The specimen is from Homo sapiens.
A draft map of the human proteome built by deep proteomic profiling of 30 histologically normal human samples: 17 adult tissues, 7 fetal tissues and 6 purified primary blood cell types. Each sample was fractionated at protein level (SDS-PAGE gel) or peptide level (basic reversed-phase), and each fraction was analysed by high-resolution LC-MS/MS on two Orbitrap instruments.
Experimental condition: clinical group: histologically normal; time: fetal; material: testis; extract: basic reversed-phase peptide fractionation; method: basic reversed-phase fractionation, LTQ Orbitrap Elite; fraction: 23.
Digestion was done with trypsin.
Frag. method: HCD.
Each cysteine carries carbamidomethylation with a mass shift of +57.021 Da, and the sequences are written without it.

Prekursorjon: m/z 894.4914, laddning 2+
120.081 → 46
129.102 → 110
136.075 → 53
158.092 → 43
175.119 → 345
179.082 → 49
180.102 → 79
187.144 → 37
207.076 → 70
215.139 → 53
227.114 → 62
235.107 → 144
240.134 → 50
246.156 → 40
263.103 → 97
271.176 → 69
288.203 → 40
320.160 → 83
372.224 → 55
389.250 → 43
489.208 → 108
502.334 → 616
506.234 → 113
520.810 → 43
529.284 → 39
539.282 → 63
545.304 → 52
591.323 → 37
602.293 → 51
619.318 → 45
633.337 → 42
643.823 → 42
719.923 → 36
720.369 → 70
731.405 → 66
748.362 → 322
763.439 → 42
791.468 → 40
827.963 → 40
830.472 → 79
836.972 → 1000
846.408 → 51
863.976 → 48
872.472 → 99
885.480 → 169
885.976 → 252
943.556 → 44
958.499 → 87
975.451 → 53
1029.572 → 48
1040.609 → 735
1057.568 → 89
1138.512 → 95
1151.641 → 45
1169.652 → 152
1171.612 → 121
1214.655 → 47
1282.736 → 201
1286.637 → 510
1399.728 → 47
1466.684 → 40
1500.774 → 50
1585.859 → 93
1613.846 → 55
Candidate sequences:
  DFSRLEPLVNDLTLR	99%
Modified residues: none
Chemical formula: C79H130N22O25
Monoisotopic mass: 1786.9577 Da
Explained intensity: 85%
From protein: Inhibitor of nuclear factor kappa-B kinase-interacting protein (IKBIP, Q70UQ0)
Species: Homo sapiens
Neutral mass: 1786.968 Da
Order not fixed by the main ion series: none
Fragment assignments:
175.12 y1 +R
288.20 y2 +L
389.25 y3 +T
502.33 y4 +L
731.41 y6 +ND
830.47 y7 +V
943.56 y8 +L
1040.61 y9 +P
520.81 y9^2
1169.65 y10 +E
1282.74 y11 +L
719.92 y12^2 +R
763.44 y13^2 +S
836.97 y14^2 +F
263.10 b2 +DF
506.23 b4 +SR
619.32 b5 +L
748.36 b6 +E
958.50 b8 +PL
1057.57 b9 +V
529.28 b9^2
1171.61 b10 +N
1286.64 b11 +D
643.82 b11^2
1399.73 b12 +L
1500.77 b13 +T
1613.85 b14 +L
158.09 y1-17
271.18 y2-17
372.22 y3-17
1151.64 y10-18
827.96 y14-18^2
489.21 b4-17
602.29 b5-17
235.11 a2
591.32 a5
720.37 a6
1029.57 a9
1585.86 a14
885.48 prec-18^2
885.98 prec-17^2
187.14 internal-LT-28
215.14 internal-LT
539.28 internal-PLVND
120.08 imm(F)